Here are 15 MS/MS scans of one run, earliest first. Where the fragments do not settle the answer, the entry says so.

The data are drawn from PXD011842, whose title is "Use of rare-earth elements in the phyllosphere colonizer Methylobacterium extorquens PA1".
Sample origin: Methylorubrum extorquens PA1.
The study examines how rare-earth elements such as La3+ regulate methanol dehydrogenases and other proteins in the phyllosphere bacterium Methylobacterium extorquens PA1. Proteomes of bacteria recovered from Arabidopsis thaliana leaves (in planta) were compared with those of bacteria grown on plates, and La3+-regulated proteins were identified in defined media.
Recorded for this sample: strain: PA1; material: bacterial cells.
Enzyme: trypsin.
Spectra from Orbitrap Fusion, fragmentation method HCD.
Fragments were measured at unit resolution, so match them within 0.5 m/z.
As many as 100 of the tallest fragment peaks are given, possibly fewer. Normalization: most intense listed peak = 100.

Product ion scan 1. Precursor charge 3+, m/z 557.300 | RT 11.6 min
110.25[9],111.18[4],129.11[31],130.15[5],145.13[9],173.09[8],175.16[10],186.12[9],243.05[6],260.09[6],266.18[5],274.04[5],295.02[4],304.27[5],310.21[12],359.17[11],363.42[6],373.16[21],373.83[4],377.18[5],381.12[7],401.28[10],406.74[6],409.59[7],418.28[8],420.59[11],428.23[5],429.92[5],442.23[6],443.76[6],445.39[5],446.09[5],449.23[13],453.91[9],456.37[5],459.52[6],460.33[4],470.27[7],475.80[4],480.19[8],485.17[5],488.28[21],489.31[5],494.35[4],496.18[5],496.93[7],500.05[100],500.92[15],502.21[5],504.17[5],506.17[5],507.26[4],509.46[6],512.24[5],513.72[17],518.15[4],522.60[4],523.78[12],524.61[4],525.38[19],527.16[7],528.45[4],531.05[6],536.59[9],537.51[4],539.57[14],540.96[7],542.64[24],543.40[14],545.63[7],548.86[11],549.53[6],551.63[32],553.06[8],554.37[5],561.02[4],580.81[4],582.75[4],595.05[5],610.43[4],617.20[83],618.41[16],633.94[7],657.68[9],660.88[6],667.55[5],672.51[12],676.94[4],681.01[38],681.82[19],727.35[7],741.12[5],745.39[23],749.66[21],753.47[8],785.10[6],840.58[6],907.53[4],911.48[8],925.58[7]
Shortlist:
* TAHKN[Deamidated]GTTLKEEALR - 95%
Modifications: deamidation on N5
Monoisotopic mass: 1668.8795 Da
Share of listed intensity explained: 40%
Protein: Fumarate hydratase class II (fumC, A0AAX3W8Y6)
Protein's organism: Methylorubrum extorquens
Marked peaks: 173.09 (b2) | 175.16 (y1) | 310.21 (b3) | 359.17 (y3) | 373.16 (y6++ or y10+++) | 470.27 (y4-H2O) | 480.19 (y8++) | 488.28 (y4) | 489.31 (y4 13C) | 500.05 (y13+++) | 523.78 (y14+++) | 551.63 (p-H2O+++) | 617.20 (y5) | 681.01 (y12++) | 727.35 (y6-H2O) | 745.39 (y6) | 749.66 (y13++)

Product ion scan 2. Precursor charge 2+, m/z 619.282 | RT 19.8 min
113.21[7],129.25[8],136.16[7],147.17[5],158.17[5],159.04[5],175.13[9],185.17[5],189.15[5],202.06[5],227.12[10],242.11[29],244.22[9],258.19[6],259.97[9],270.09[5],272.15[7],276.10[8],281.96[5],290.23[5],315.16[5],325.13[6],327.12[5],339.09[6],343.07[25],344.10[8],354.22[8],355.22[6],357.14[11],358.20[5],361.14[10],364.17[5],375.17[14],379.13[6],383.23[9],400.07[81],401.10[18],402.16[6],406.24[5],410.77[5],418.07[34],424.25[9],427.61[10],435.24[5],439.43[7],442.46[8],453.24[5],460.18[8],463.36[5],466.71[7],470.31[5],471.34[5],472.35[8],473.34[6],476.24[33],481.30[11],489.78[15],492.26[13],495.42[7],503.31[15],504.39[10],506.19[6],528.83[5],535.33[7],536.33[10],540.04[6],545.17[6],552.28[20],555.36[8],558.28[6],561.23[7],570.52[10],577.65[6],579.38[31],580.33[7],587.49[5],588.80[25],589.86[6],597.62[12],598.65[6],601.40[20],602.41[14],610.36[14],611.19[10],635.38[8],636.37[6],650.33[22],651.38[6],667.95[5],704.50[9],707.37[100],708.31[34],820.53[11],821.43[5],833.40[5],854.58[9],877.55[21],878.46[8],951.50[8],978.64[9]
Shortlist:
* [Carbamyl]-SETGIGASGAHAH - 90%
Modifications: carbamylation on the N-terminus
Monoisotopic mass: 1236.5483 Da
Share of listed intensity explained: 49%
Marked peaks: 227.12 (y2) | 242.11 (b2-H2O) | 259.97 (b2) | 343.07 (b3-H2O) | 354.22 (y8++) | 361.14 (b3) | 364.17 (y3) | 400.07 (b4-H2O) | 401.10 (b4-H2O 13C) | 418.07 (b4) | 435.24 (y4) | 489.78 (y11++) | 492.26 (y5) | 503.31 (a5) | 561.23 (y6-H2O) | 579.38 (y6) | 580.33 (y6 13C) | 610.36 (p-H2O++) | 650.33 (y7) | 651.38 (y7 13C) | 707.37 (y8) | 708.31 (y8 13C) | 820.53 (y9) | 821.43 (y9 13C) | 877.55 (y10) | 878.46 (y10 13C) | 978.64 (y11)

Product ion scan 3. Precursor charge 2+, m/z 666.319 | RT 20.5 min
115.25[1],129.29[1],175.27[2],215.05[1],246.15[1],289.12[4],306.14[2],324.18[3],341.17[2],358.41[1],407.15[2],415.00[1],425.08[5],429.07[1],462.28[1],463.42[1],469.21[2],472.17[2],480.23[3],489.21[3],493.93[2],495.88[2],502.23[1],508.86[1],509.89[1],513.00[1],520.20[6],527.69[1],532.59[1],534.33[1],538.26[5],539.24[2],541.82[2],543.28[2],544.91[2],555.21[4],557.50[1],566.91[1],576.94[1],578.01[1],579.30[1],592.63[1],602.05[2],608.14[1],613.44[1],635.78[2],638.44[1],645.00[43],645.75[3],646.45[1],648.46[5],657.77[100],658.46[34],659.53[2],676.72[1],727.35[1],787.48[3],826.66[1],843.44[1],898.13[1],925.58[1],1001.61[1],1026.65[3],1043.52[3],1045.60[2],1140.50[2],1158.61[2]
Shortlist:
* [Carbamyl]-SREEQAVAEGGR - 65%
Marked peaks: 289.12 (y3) | 489.21 (y5) | 787.48 (y8) | 1026.65 (b9-NH3) | 1043.52 (b9)

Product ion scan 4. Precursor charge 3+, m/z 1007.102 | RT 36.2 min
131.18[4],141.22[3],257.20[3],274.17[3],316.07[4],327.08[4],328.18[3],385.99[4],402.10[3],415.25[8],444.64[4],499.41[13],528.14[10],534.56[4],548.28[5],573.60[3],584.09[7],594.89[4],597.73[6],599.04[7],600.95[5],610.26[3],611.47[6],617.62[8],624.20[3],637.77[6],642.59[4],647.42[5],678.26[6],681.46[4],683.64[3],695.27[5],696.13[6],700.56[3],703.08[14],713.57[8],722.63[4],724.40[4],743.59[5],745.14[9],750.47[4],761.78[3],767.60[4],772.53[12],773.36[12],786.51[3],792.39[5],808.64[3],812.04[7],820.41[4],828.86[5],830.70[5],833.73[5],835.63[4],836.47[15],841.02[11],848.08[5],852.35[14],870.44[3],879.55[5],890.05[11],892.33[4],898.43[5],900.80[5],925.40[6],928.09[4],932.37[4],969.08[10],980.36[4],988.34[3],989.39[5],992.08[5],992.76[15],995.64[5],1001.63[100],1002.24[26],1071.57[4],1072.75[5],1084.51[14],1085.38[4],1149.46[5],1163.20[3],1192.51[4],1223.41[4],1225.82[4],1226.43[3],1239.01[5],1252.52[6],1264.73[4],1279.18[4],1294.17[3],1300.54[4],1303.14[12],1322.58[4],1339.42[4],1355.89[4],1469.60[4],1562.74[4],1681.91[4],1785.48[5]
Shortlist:
* [Carbamyl]-RGSAPPQDGEEGDEEEGAEAEHEAPQVR - 75%
Marked peaks: 274.17 (y2) | 415.25 (b4) | 499.41 (y4) | 681.46 (y6-H2O) | 703.08 (y13-H2O++) | 836.47 (y7) | 841.02 (y15++) | 852.35 (b8) | 898.43 (y16++) | 928.09 (b18++) | 992.76 (b19++) | 1084.51 (y20++) | 1303.14 (y24++) | 1322.58 (b13-NH3)

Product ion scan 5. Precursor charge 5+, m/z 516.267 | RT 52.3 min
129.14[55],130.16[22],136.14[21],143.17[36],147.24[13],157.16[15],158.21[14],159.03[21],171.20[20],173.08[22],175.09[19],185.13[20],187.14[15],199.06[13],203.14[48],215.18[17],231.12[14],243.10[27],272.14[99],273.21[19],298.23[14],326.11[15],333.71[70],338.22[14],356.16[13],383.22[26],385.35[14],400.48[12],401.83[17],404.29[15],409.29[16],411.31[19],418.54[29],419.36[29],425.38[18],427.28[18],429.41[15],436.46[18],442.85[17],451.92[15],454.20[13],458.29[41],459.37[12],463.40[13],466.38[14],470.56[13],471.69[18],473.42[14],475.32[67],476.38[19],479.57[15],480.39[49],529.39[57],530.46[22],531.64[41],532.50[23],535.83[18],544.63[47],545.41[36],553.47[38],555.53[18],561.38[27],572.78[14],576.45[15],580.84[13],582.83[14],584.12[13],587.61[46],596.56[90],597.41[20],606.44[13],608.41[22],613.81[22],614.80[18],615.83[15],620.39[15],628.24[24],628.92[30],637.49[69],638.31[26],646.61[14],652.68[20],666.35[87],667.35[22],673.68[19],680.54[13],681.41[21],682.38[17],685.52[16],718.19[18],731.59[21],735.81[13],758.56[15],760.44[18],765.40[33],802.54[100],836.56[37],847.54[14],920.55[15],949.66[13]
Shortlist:
* LKGHTN[Deamidated]SYGEQGIELLAVHAGEPR - 45%
* LKGHTNSYGEQ[Deamidated]GIELLAVHAGEPR - 30%
Marked peaks, taking the likeliest candidate: 136.14 (imm(Y)) | 175.09 (y1) | 272.14 (y2) | 333.71 (y6++) | 451.92 (b8++) | 458.29 (y4) | 459.37 (y4 13C) | 475.32 (y9++) | 480.39 (b9++) | 529.39 (y5) | 530.46 (y5 13C) | 596.56 (y11++) | 637.49 (b12++) | 666.35 (y6) | 667.35 (y6 13C) | 681.41 (y13++ or y19+++) | 758.56 (b14++) | 765.40 (y7) | 836.56 (y8) | 949.66 (y9)

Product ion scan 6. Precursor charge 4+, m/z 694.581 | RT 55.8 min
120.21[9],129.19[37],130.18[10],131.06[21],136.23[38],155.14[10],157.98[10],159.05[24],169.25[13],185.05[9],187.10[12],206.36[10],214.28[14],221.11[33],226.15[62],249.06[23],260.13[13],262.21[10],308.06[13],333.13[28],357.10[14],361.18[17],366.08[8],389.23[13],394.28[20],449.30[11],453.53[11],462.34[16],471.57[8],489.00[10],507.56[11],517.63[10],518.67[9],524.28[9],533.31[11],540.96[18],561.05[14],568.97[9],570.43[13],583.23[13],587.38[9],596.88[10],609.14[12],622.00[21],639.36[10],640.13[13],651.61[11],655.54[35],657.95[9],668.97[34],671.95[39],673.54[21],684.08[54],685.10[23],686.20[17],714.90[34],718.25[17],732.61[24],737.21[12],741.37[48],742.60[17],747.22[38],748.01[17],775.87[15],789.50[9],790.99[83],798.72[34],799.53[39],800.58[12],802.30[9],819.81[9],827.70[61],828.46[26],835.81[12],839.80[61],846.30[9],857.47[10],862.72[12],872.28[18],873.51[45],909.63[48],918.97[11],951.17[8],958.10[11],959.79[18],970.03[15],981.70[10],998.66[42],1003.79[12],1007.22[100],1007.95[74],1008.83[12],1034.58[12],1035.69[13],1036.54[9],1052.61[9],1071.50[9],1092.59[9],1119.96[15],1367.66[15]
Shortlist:
* SATFMPKPVYGDN[Deamidated]GSGMHVHQSIWK - 80%
* SATFMPKPVYGDNGSGMHVHQ[Deamidated]SIWK - 5%
Protein: Glutamine synthetase (glnA, A0A1S1P5A7)
Protein's organism: Methylorubrum extorquens
Marked peaks, taking the likeliest candidate: 120.21 (imm(F)) | 129.19 (y1-H2O) | 131.06 (a2) | 136.23 (imm(Y)) | 260.13 (b3) | 333.13 (y2) | 389.23 (b4-H2O) | 533.31 (y4) | 655.54 (y11++) | 671.95 (y18+++) | 684.08 (y12++) | 741.37 (y13++) | 798.72 (y14++) | 827.70 (y15++) | 839.80 (y22+++) | 873.51 (y23+++) | 1007.22 (y18++) | 1034.58 (y8)

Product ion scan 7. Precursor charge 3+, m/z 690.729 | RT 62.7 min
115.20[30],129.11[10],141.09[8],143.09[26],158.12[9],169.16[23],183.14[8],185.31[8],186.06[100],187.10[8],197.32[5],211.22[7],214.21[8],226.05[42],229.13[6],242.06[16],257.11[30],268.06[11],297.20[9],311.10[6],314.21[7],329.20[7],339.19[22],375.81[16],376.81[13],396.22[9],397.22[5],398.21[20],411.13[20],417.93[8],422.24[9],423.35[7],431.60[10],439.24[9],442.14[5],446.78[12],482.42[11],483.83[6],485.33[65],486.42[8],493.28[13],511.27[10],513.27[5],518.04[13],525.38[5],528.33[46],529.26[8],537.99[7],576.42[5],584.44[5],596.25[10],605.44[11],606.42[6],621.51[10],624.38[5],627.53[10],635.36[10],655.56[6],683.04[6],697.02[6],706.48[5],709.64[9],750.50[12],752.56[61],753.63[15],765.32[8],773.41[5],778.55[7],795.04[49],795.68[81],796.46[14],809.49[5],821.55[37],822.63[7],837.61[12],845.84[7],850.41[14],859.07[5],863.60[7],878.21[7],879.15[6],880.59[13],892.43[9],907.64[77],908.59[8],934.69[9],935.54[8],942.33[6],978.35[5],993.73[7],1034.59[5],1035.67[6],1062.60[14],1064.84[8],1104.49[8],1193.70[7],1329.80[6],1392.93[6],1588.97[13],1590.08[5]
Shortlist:
* [Carbamyl]-AAAPQPVAQEALQPAVPIKK - 85%
Modifications: carbamylation on the N-terminus
Monoisotopic mass: 2069.1633 Da
Share of listed intensity explained: 38%
Protein: Transcriptional regulatory protein mucR (mucR, A0A2N9AZ28)
Protein's organism: Methylorubrum extorquens
Marked peaks: 129.11 (y1-H2O or b3++) | 158.12 (a2) | 186.06 (b2) | 229.13 (a3) | 257.11 (b3) | 439.24 (b9++) | 485.33 (y4) | 486.42 (y4 13C) | 584.44 (y5) | 596.25 (b12++) | 605.44 (y17+++) | 655.56 (y6) | 697.02 (y13++) | 752.56 (y7) | 753.63 (y7 13C) | 795.04 (y15++) | 859.07 (y16++) | 863.60 (y8-NH3) | 880.59 (y8) | 907.64 (y17++) | 993.73 (y9) | 1193.70 (y11) | 1392.93 (y13) | 1588.97 (y15) | 1590.08 (y15 13C)

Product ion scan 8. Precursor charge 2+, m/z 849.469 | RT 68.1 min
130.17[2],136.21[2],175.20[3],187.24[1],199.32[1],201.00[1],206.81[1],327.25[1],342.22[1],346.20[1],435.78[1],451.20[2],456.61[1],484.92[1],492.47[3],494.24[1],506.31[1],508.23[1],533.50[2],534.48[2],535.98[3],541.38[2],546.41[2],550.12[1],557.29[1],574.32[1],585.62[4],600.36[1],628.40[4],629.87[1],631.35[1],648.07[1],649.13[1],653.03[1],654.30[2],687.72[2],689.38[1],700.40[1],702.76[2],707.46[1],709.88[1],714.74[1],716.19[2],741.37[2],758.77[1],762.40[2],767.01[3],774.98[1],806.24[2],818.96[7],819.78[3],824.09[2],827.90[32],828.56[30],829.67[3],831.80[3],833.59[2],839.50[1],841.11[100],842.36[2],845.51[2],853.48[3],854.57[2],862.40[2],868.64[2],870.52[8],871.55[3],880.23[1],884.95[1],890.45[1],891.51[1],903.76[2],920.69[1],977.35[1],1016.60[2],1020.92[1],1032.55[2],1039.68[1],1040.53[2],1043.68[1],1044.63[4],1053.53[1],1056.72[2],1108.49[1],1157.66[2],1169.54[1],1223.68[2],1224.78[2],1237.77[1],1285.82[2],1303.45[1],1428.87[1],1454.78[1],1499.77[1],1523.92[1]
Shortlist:
* [Carbamyl]-RVNQLTDAEVLQIR - 75%
Marked peaks: 175.20 (y1) | 535.98 (b9++) | 628.40 (y5) | 654.30 (b5) | 828.56 (y7) | 829.67 (y7 13C) | 853.48 (b7-NH3) | 854.57 (b7-NH3 13C) | 870.52 (b7) | 871.55 (b7 13C) | 1044.63 (y9)

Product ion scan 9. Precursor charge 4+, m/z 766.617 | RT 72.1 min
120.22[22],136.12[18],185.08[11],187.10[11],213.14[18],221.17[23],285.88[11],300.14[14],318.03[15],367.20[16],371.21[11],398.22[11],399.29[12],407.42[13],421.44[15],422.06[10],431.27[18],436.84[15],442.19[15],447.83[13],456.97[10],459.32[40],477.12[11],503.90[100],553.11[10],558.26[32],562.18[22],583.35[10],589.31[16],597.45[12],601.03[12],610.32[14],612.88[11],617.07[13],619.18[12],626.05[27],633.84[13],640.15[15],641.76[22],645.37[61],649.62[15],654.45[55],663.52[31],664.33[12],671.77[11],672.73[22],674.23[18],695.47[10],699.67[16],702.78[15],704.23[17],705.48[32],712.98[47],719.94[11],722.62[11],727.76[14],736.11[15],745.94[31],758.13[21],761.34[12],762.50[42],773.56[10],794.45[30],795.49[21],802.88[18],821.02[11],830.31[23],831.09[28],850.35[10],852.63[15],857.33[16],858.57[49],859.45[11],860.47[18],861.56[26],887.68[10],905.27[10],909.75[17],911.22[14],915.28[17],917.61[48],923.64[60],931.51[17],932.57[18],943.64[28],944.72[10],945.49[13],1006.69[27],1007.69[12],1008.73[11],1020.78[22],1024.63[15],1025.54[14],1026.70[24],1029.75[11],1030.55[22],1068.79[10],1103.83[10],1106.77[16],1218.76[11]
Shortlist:
* HRLGTDQAQ[Deamidated]DTTVYEEPDPGFFVNIGR - 55%
* HRLGTDQ[Deamidated]AQDTTVYEEPDPGFFVNIGR - 30%
Marked peaks, taking the likeliest candidate: 120.22 (imm(F)) | 136.12 (imm(Y)) | 407.42 (b3) | 459.32 (y4) | 503.90 (y9++) | 558.26 (y5) | 612.88 (b11++) | 663.52 (b12++) | 705.48 (y6) | 712.98 (b13++) | 762.50 (p-H2O++++) | 794.45 (b14++) | 852.63 (y7) | 923.64 (b16++) | 1006.69 (y9) | 1007.69 (y9 13C) | 1029.75 (b18++) | 1106.77 (b20++) | 1218.76 (y11)

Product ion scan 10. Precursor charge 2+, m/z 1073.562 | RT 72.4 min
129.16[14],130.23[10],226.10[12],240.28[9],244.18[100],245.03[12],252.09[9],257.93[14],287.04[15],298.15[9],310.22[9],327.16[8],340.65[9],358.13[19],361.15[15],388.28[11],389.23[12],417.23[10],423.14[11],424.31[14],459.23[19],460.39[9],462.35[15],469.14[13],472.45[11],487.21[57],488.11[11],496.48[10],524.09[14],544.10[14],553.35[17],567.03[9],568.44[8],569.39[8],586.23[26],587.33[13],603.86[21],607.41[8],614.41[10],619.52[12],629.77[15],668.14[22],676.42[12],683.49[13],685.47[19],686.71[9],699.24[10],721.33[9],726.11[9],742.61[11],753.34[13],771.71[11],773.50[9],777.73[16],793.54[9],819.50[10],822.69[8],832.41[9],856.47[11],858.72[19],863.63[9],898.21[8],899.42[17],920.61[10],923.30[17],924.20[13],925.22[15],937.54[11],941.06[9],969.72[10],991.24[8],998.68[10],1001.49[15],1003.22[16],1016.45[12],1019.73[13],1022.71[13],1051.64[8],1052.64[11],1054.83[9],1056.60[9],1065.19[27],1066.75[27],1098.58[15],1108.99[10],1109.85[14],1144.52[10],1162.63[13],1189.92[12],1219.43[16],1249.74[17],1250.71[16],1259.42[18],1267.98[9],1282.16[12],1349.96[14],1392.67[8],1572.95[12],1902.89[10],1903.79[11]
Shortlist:
* [Carbamyl]-DAGAEVVLVSPEGGRPPLDPK - 90%
Modifications: carbamylation on the N-terminus
Monoisotopic mass: 2145.1066 Da
Share of listed intensity explained: 27%
Marked peaks: 129.16 (y1-H2O) | 226.10 (y2-H2O) | 244.18 (y2) | 287.04 (b3) | 358.13 (b4) | 459.23 (a5) | 469.14 (b5-H2O) | 487.21 (b5) | 488.11 (b5 13C) | 569.39 (y5) | 586.23 (b6) | 587.33 (b6 13C) | 1162.63 (y11) | 1249.74 (y12) | 1250.71 (y12 13C) | 1902.89 (b19) | 1903.79 (b19 13C)

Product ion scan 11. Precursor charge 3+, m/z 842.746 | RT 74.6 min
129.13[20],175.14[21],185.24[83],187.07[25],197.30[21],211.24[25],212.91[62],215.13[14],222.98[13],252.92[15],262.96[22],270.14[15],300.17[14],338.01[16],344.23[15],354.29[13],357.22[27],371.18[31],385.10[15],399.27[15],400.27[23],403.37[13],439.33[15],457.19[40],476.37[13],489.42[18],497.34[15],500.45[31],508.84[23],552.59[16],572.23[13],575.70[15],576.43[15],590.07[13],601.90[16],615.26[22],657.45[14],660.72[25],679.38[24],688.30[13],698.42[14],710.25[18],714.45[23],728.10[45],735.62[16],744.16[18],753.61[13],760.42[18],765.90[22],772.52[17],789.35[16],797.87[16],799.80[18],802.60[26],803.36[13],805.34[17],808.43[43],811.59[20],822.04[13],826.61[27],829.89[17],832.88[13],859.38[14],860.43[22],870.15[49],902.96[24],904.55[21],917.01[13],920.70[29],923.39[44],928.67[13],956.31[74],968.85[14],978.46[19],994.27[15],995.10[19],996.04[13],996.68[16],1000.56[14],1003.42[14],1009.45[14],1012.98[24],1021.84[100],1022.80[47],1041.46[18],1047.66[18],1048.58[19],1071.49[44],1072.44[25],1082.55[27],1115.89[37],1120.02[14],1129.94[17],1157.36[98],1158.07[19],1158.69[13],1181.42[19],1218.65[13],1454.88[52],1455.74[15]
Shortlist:
* IVGDVMGDFHPHGDQAIYDALVR isolated at M+1 - 98%
Modifications: none
Monoisotopic mass: 2524.2169 Da
Share of listed intensity explained: 29%
Protein: DNA topoisomerase 4 subunit A (parC, A0A1S1P850)
Protein's organism: Methylorubrum extorquens
Marked peaks: 175.14 (y1) | 185.24 (a2) | 270.14 (b3) | 615.26 (b6) | 679.38 (y12++) | 728.10 (y13++) | 870.15 (y15++) | 920.70 (y8) | 956.31 (y17++) | 1021.84 (y18++) | 1048.58 (y9) | 1071.49 (b10 or y19++) | 1157.36 (y21++) | 1454.88 (y13) | 1455.74 (y13 13C)

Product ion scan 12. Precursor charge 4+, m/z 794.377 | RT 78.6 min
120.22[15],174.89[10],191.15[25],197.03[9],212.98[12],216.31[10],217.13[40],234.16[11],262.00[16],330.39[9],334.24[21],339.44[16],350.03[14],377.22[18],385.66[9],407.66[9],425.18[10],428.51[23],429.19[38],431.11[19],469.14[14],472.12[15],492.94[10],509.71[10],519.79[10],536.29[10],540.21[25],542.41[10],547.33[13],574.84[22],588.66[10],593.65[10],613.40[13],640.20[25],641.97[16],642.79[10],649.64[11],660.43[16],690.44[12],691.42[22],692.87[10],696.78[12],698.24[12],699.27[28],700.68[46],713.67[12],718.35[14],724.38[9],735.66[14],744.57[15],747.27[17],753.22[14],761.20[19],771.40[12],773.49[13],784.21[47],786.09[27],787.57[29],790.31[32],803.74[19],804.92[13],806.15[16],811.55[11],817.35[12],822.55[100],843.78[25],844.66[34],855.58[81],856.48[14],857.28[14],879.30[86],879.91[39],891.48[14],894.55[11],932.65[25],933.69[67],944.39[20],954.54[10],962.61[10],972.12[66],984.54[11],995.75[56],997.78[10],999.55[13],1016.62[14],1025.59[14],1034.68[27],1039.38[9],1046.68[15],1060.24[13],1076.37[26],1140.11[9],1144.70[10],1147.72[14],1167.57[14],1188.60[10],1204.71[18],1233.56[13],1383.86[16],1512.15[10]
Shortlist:
* [Carbamyl]-FADYAVGEKIDHVDGMTVEEAEHQIATR - 85%
Modifications: carbamylation on the N-terminus
Monoisotopic mass: 3173.4724 Da
Share of listed intensity explained: 31%
Marked peaks: 120.22 (imm(F)) | 191.15 (b1) | 234.16 (a2) | 262.00 (b2) | 377.22 (b3) | 540.21 (b4) | 641.97 (y11++ or y17+++) | 790.31 (p-H2O++++) | 843.78 (y15++) | 855.58 (y23+++) | 879.30 (y24+++) | 933.69 (y25+++) | 972.12 (y26+++) | 995.75 (y27+++) | 1076.37 (y19++) | 1140.11 (y20++) | 1204.71 (y21++) | 1233.56 (y22++) | 1383.86 (y12)

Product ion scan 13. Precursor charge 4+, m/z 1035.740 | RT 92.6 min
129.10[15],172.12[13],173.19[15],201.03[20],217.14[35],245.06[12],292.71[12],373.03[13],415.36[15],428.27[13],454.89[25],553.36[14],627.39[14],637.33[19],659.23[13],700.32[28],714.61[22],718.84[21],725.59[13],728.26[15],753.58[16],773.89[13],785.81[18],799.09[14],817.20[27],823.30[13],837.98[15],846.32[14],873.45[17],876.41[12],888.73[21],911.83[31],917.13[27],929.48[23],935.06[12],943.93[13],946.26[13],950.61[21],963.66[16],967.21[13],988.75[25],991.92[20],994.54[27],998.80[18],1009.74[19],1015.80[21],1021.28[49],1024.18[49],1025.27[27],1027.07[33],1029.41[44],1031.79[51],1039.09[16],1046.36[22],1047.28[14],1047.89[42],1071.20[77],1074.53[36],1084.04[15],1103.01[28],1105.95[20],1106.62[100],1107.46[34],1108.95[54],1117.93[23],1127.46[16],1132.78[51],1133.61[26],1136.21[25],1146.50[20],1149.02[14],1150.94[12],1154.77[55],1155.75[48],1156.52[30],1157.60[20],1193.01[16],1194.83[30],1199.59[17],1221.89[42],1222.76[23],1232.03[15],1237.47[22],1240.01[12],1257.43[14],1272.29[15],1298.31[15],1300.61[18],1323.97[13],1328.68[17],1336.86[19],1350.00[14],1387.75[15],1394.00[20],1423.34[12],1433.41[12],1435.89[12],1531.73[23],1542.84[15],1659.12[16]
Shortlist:
* MLGGAEDAALAAGAGVELVHC[Carbamidomethyl]YSLVHDDLPAMDDDDLRR isolated at M+1 - 35%
Marked peaks: 217.14 (a2) | 245.06 (b2) | 773.89 (y13++) | 929.48 (b10) | 1071.20 (y29+++) | 1106.62 (y9) | 1107.46 (y9 13C) | 1108.95 (y30+++) | 1199.59 (b14) | 1221.89 (y20++) | 1237.47 (y34+++) | 1336.86 (y38+++)

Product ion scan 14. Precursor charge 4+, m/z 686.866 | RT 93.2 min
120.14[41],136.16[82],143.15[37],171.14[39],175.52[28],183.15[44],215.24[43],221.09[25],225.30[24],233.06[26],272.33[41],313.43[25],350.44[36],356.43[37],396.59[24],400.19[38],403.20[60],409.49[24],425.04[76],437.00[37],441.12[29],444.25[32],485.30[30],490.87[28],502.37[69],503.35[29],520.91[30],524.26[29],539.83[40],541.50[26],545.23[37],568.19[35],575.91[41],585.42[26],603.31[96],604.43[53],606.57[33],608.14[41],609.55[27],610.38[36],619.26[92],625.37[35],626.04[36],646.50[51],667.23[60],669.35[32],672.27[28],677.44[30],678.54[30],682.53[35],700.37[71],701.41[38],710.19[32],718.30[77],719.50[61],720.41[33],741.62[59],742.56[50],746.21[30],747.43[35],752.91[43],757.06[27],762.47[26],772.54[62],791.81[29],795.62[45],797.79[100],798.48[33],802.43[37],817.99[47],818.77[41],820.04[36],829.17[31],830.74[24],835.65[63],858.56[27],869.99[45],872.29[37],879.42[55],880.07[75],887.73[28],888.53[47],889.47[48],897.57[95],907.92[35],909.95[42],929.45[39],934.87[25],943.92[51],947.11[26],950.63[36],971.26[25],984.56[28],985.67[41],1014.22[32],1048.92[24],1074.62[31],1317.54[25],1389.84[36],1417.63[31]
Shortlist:
* TPLIISGPVDDRSELYVAVDTVMPR isolated at M+1 - 98%
Modifications: none
Monoisotopic mass: 2742.4262 Da
Share of listed intensity explained: 20%
Protein: Protein translocase subunit SecA (secA, B7KUB4)
Protein's organism: Methylorubrum extorquens
Marked peaks: 136.16 (imm(Y)) | 171.14 (a2) | 272.33 (y2) | 313.43 (b6++) | 403.20 (y3) | 409.49 (y7++) | 502.37 (y4) | 503.35 (y4 13C) | 585.42 (y5-H2O) | 603.31 (y5) | 625.37 (b6) | 718.30 (y6) | 797.79 (b15++) | 879.42 (b16++) | 888.53 (y8)

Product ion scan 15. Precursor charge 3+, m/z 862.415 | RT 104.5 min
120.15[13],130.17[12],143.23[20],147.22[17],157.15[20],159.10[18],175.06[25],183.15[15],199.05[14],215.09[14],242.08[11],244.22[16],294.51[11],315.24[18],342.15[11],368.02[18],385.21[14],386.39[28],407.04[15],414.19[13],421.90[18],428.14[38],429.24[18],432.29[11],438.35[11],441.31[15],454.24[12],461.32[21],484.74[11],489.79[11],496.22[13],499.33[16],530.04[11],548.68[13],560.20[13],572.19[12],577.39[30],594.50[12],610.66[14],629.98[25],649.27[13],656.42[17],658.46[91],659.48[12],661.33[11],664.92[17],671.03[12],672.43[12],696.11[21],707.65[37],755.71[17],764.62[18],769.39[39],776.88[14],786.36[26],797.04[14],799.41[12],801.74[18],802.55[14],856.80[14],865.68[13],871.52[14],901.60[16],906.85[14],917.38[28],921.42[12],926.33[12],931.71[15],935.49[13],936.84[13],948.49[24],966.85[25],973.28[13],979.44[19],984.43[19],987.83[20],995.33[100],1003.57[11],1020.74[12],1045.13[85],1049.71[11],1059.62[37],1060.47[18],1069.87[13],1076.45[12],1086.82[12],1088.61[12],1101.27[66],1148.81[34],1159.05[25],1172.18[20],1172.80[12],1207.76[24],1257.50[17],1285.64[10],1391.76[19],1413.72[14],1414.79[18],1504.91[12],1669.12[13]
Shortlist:
* [Carbamyl]-LNDAGVWHYWQIAAMQPEDVAK - 90%
Modifications: carbamylation on the N-terminus
Monoisotopic mass: 2584.2169 Da
Share of listed intensity explained: 25%
Protein: Small ribosomal subunit protein uS2 (rpsB, A9W4G3)
Protein's organism: Methylorubrum extorquens
Marked peaks: 130.17 (y1-NH3) | 147.22 (y1) | 157.15 (b1) | 159.10 (imm(W)) | 386.39 (b3) | 414.19 (y4-H2O) | 432.29 (y4) | 496.22 (b5-H2O) | 658.46 (y6) | 659.48 (y6 13C) | 707.65 (b11++) | 769.39 (y7-NH3) | 786.36 (y7) | 799.41 (b7 or b13++) | 856.80 (p-H2O+++) | 917.38 (y8) | 1059.62 (y10) | 1060.47 (y10 13C) | 1172.80 (y11) | 1285.64 (b10) | 1413.72 (b11)